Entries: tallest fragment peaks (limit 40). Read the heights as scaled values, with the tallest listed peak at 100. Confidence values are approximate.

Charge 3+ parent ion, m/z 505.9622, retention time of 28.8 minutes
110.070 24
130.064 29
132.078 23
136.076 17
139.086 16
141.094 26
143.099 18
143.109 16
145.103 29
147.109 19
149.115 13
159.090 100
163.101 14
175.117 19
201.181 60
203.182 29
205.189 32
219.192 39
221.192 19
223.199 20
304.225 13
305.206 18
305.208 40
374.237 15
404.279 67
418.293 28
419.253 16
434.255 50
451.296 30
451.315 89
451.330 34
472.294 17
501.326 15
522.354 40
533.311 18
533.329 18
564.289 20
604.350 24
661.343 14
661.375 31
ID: [+304.2054]-EVAGFWAK[+304.2054] (near certain)
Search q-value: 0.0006; From protein: MD-2-related lipid-recognition domain-containing protein (GM2A, A0ABI7ZVF6); Measured neutral mass: 1514.865 Da
Identified fragments: W immonium 159.090, b1 434.255, y1 451.315, y2 522.354, y7-NH3^2 533.311, b2 533.329, b3 604.350, b4 661.375

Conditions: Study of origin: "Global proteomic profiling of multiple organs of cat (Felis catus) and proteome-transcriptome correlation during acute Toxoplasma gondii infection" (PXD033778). Species of origin: Felis catus. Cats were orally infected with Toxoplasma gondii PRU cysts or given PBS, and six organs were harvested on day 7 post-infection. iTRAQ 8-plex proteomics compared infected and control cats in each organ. Recorded for this sample: time: 7 days post-infection. The peptides come from proteins digested with trypsin. Run on TripleTOF 5600.